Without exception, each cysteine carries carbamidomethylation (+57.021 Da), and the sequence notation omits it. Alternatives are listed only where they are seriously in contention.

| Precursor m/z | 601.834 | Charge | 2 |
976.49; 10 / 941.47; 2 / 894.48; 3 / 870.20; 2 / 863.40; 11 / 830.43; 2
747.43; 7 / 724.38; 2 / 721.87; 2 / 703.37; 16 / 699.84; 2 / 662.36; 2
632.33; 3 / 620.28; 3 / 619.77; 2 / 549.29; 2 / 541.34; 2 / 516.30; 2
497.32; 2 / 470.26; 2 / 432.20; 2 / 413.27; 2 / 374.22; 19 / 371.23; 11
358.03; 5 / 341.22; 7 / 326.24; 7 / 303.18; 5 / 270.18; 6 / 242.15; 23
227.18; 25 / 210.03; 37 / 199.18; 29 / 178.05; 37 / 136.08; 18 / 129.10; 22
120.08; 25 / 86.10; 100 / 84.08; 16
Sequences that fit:
  LLLCATIDGAR, probability 99%
Molecular formula: C51H91N15O16S; Calculated mass: 1201.6489 Da; Backbone bonds with an ion: 5 of 10; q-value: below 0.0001; Protein: Amidohydrolase-related domain-containing protein (cpin-1, Q20166); Location: 352-362; Taxon: Caenorhabditis elegans
Assigned peaks:
976.49; 10 y9 / 941.47; 2 n/a / 894.48; 3 n/a / 870.20; 2 n/a / 863.40; 11 y8 / 830.43; 2 n/a
747.43; 7 n/a / 724.38; 2 n/a / 721.87; 2 n/a / 703.37; 16 y7 / 699.84; 2 n/a / 662.36; 2 n/a
632.33; 3 y6 / 620.28; 3 n/a / 619.77; 2 n/a / 549.29; 2 n/a / 541.34; 2 n/a / 516.30; 2 n/a
497.32; 2 n/a / 470.26; 2 n/a / 432.20; 2 y8 2+ / 413.27; 2 n/a / 374.22; 19 n/a / 371.23; 11 n/a
358.03; 5 n/a / 341.22; 7 n/a / 326.24; 7 n/a / 303.18; 5 y3 / 270.18; 6 n/a / 242.15; 23 n/a
227.18; 25 b2 / 210.03; 37 n/a / 199.18; 29 a2 / 178.05; 37 n/a / 136.08; 18 n/a / 129.10; 22 n/a
120.08; 25 n/a / 86.10; 100 Imm-L/I / 84.08; 16 n/a

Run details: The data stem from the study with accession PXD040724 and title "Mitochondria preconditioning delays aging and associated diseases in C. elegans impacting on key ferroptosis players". The sample was taken from Caenorhabditis elegans. Proteolytic enzyme: trypsin. Spectra were acquired on Q Exactive.